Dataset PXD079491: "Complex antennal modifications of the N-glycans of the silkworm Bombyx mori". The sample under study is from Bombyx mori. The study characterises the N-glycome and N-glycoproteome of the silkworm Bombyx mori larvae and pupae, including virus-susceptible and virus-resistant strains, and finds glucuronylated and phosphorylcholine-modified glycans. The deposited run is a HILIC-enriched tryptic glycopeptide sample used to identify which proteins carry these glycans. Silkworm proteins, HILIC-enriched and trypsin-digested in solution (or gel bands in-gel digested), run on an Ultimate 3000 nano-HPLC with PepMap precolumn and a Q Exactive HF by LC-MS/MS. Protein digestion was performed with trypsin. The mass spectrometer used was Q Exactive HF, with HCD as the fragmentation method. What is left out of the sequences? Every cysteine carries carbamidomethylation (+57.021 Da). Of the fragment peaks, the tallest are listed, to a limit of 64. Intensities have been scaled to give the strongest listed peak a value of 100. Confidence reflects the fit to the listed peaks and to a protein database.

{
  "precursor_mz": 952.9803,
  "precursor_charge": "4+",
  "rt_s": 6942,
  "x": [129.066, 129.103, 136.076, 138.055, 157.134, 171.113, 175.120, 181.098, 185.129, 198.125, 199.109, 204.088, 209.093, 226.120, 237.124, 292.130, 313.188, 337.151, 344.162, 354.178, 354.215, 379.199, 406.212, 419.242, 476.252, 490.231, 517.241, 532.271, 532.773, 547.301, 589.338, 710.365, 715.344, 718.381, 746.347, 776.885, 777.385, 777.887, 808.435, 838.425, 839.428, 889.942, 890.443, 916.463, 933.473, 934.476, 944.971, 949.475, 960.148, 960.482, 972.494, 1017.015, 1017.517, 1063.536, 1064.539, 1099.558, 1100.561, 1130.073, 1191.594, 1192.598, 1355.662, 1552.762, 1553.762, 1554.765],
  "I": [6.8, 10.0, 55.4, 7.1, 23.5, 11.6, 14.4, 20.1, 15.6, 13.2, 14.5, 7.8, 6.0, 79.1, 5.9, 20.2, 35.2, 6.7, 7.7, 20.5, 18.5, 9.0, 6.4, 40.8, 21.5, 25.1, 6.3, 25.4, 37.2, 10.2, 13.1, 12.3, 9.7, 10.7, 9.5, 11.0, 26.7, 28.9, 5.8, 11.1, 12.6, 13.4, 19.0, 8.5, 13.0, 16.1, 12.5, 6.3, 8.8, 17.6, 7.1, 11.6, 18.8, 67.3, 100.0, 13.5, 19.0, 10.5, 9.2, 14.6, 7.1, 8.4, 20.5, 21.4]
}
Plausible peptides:
#1 ALQYIESQPQKPQQTYQPQPTYQPQQYQPFR, 90%
Chemical formula: C173H254N46O52
Theoretical neutral mass: 3807.8645 Da
Explained intensity: 41%
Bond coverage: 14 of 30
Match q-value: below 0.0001
Source protein: Putative cuticle protein (BmorCPR32, C0H6M4)
Species: Bombyx mori
Residues the ladder does not order: A1-L2, S7-Q8, P9-Q19, P20-Y22, P24-Q25, P29-F30
What each peak is: 136.076: immonium Y; 157.134: a2; 175.120: y1; 185.129: b2; 313.188: b3; 354.178: int. QPQ; 354.215: int. PQK; 419.242: y3; 476.252: b4; 490.231: int. TYQP; 517.241: int. YQPQ; 532.271: y8++; 547.301: y4; 589.338: b5; 710.365: y5; 715.344: int. PQPTYQ; 718.381: b6; 746.347: int. PQQTYQ; 776.885: y12++; 838.425: y6; 933.473: b8; 1063.536: y8; 1191.594: y9; 1552.762: y12